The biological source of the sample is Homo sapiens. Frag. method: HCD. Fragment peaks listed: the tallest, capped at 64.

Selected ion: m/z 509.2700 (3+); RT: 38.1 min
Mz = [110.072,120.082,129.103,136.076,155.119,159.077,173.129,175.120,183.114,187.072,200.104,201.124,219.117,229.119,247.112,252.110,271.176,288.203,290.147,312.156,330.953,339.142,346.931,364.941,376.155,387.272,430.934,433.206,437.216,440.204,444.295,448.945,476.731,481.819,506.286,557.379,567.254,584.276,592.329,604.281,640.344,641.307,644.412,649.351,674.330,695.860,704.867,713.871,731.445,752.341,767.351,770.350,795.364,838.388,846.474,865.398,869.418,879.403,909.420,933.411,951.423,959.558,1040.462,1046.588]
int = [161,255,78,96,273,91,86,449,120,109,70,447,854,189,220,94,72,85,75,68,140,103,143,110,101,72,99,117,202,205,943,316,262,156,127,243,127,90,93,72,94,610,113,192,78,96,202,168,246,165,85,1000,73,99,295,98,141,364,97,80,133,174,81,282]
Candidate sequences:
1) VEGGHSIDSSLGVLR - 90%
Modifications: none | Chemical formula: C64H108N20O23 | Bond coverage: 13 of 14 | Protein: Dipeptidase 1 (DPEP1, P16444) | Taxon: Homo sapiens
Assigned peaks: y1 = 175.120, y2 = 288.203, y3 = 387.272, y4 = 444.295, y5 = 557.379, y6 = 644.412, y7 = 731.445, y8 = 846.474, y9 = 959.558, y10 = 1046.588, y11²⁺ = 592.329, y13²⁺ = 649.351, y14²⁺ = 713.871, b2 = 229.119, b6 = 567.254, b8 = 795.364, y2-NH3 = 271.176, y13-H2O²⁺ = 640.344, y14-H2O²⁺ = 704.867, b10-H2O = 951.423, a2 = 201.124, internal-GGH = 252.110, internal-GGHS = 339.142, immonium H = 110.072